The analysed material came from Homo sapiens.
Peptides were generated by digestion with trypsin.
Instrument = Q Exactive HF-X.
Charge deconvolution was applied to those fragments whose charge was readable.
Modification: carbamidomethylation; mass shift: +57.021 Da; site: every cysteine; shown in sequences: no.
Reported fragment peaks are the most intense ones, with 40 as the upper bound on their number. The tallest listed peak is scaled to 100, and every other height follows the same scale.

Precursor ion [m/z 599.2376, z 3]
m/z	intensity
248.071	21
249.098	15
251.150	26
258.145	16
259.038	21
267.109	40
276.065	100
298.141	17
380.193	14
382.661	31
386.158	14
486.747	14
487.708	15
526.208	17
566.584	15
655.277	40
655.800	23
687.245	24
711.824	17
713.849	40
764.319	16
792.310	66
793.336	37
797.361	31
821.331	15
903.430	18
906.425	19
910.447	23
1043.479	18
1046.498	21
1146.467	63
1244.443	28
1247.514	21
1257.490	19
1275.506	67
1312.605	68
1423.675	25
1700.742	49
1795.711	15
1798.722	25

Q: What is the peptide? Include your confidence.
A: DCIHEHLS(+79.97)GDEFEK (very high)

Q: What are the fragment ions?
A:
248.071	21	a2
249.098	15	internal HE-H2O
251.150	26	internal IH
258.145	16	y2-H2O
259.038	21	none
267.109	40	internal HE
276.065	100	b2
298.141	17	none
380.193	14	internal IHE
382.661	31	none
386.158	14	none
486.747	14	none
487.708	15	b8-H3PO4(2+)
526.208	17	b4
566.584	15	prec-H3PO4(3+)
655.277	40	none
655.800	23	none
687.245	24	b11(2+)
711.824	17	none
713.849	40	none
764.319	16	a6
792.310	66	b6
793.336	37	y7-H3PO4
797.361	31	none
821.331	15	none
903.430	18	none
906.425	19	y8-H3PO4
910.447	23	none
1043.479	18	y9-H3PO4
1046.498	21	none
1146.467	63	b10-H3PO4
1244.443	28	b10
1247.514	21	none
1257.490	19	none
1275.506	67	b11-H3PO4
1312.605	68	none
1423.675	25	none
1700.742	49	none
1795.711	15	prec
1798.722	25	none

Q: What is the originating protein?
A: Transcription factor E2F8 (E2F8, A0AVK6), residues 95 to 108.

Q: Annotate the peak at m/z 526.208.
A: m/z 526.208 is b4: the first 4 residues (DCIH), charge 1+.

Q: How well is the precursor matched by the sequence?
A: theoretical_mz=599.2380; error=-0.6 ppm.